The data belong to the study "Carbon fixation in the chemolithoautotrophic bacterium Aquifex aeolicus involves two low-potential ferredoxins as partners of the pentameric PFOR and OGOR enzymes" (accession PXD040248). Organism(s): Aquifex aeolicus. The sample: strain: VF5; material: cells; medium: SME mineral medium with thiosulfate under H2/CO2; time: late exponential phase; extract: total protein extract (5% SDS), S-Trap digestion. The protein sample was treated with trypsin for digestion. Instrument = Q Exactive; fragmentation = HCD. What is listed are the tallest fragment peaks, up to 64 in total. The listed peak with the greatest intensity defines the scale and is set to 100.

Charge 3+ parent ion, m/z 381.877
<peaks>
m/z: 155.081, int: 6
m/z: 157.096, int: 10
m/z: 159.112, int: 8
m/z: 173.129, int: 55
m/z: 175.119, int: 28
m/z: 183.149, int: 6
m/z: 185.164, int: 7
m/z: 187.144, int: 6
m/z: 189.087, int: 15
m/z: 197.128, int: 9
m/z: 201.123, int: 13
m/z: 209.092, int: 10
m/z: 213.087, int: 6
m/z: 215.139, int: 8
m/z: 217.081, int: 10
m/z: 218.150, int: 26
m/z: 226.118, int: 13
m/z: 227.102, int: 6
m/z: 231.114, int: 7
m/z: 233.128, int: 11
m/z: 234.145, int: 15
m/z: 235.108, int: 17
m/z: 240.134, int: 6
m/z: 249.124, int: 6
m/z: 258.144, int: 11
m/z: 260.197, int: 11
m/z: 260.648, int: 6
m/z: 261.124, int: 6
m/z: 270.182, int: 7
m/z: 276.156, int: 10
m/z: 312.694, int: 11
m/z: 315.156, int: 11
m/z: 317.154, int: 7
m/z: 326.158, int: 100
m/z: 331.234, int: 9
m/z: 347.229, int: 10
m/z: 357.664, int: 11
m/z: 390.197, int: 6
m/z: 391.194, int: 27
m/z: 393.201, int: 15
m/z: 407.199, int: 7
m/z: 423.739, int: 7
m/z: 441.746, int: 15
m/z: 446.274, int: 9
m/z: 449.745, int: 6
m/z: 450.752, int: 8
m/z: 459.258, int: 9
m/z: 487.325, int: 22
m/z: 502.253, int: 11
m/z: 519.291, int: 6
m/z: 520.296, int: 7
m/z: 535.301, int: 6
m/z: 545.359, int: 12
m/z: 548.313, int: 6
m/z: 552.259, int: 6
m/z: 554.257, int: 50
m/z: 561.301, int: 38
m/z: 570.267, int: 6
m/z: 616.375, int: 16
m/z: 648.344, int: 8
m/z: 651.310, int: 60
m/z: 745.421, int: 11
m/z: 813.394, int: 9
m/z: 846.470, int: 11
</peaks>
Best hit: DKEFHGVIAK (confident)
Theoretical neutral mass: 1142.6084 Da | Taxon: Aquifex aeolicus
Peak identities:
<peaks>
m/z: 155.081, int: 6, label: none
m/z: 157.096, int: 10, label: none
m/z: 159.112, int: 8, label: none
m/z: 173.129, int: 55, label: none
m/z: 175.119, int: 28, label: none
m/z: 183.149, int: 6, label: none
m/z: 185.164, int: 7, label: none
m/z: 187.144, int: 6, label: none
m/z: 189.087, int: 15, label: none
m/z: 197.128, int: 9, label: none
m/z: 201.123, int: 13, label: y_2-NH3
m/z: 209.092, int: 10, label: none
m/z: 213.087, int: 6, label: none
m/z: 215.139, int: 8, label: none
m/z: 217.081, int: 10, label: none
m/z: 218.150, int: 26, label: y_2
m/z: 226.118, int: 13, label: b_2-H2O
m/z: 227.102, int: 6, label: b_2-NH3
m/z: 231.114, int: 7, label: none
m/z: 233.128, int: 11, label: none
m/z: 234.145, int: 15, label: none
m/z: 235.108, int: 17, label: none
m/z: 240.134, int: 6, label: none
m/z: 249.124, int: 6, label: none
m/z: 258.144, int: 11, label: none
m/z: 260.197, int: 11, label: none
m/z: 260.648, int: 6, label: none
m/z: 261.124, int: 6, label: none
m/z: 270.182, int: 7, label: none
m/z: 276.156, int: 10, label: none
m/z: 312.694, int: 11, label: y_6^2+
m/z: 315.156, int: 11, label: none
m/z: 317.154, int: 7, label: none
m/z: 326.158, int: 100, label: none
m/z: 331.234, int: 9, label: y_3
m/z: 347.229, int: 10, label: none
m/z: 357.664, int: 11, label: b_6^2+
m/z: 390.197, int: 6, label: none
m/z: 391.194, int: 27, label: none
m/z: 393.201, int: 15, label: none
m/z: 407.199, int: 7, label: b_7^2+
m/z: 423.739, int: 7, label: none
m/z: 441.746, int: 15, label: y_8-H2O^2+
m/z: 446.274, int: 9, label: none
m/z: 449.745, int: 6, label: none
m/z: 450.752, int: 8, label: y_8^2+
m/z: 459.258, int: 9, label: none
m/z: 487.325, int: 22, label: y_5
m/z: 502.253, int: 11, label: none
m/z: 519.291, int: 6, label: none
m/z: 520.296, int: 7, label: none
m/z: 535.301, int: 6, label: none
m/z: 545.359, int: 12, label: none
m/z: 548.313, int: 6, label: none
m/z: 552.259, int: 6, label: none
m/z: 554.257, int: 50, label: none
m/z: 561.301, int: 38, label: none
m/z: 570.267, int: 6, label: none
m/z: 616.375, int: 16, label: none
m/z: 648.344, int: 8, label: none
m/z: 651.310, int: 60, label: none
m/z: 745.421, int: 11, label: none
m/z: 813.394, int: 9, label: b_7
m/z: 846.470, int: 11, label: none
</peaks>